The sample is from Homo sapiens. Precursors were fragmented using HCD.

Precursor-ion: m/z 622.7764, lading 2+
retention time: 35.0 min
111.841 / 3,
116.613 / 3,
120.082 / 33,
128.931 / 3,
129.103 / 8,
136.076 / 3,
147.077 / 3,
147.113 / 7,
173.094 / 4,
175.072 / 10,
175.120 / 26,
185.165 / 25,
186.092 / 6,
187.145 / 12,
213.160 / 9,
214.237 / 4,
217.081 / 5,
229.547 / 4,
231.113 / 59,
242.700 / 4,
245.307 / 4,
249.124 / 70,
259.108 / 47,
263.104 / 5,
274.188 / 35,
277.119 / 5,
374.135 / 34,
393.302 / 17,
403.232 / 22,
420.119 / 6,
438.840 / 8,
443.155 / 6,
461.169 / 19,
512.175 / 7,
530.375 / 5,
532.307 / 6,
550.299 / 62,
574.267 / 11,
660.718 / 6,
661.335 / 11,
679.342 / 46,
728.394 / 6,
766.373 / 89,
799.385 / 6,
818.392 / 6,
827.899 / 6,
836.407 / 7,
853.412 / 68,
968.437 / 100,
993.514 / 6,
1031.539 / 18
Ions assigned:
y1 +R 175.120
y2 +V 274.188
y3 +E 403.232
y4 +F 550.299
y5 +E 679.342
y6 +S 766.373
y7 +S 853.412
y8 +D 968.437
b2 +EF 277.119
y5-H2O 661.335
b2-H2O 259.108
b3-H2O 374.135
b4-H2O 461.169
a2 249.124
int(SS-CO) 147.077
int(SS) 175.072
int(SE) 217.081
int(FD) 263.104
immonium F 120.082
Putative peptide: EFDSSEFEVR (confidence 0.99)
Mods: none
Protein match: Sorting nexin-7 (SNX7, Q9UNH6)
Protein positions: 62-71
Observed mass: 1243.538 Da
Residues whose order the peaks leave open: E1-F2